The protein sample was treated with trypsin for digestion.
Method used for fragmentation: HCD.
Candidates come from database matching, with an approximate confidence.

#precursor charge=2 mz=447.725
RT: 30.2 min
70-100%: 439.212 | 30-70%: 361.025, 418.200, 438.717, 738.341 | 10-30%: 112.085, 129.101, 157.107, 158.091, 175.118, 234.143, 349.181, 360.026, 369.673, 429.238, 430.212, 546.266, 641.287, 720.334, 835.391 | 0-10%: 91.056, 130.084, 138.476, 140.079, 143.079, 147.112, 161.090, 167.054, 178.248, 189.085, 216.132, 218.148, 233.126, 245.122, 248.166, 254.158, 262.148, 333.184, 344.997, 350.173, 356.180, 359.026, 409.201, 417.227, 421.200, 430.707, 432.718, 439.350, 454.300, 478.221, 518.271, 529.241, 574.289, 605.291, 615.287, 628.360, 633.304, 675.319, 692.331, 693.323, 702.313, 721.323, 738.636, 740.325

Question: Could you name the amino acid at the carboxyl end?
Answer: Arginine, symbol R.

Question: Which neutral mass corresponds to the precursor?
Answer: Take the m/z, subtract 1.00728, multiply what remains by 2, and you get 893.435 Da.

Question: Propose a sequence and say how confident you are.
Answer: RPYESSR
How sure: 99%

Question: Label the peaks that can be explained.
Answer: 112.085 -> imm R-NH3 | 157.107 -> y1-H2O | 158.091 -> y1-NH3 | 175.118 -> y1 | 245.122 -> y2-NH3 | 254.158 -> b2 | 262.148 -> y2 | 349.181 -> y3 | 369.673 -> y6 2+ | 417.227 -> b3 | 438.717 -> precursor-H2O 2+ | 439.212 -> precursor-NH3 2+ | 478.221 -> y4 | 518.271 -> a4 | 529.241 -> b4-NH3 | 546.266 -> b4 | 615.287 -> b5-H2O | 633.304 -> b5 | 641.287 -> y5 | 692.331 -> a6 | 702.313 -> b6-H2O | 720.334 -> b6 | 721.323 -> y6-NH3 | 738.341 -> y6

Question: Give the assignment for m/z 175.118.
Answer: m/z 175.118 is identified as y1, representing the last residue (R), charge 1+.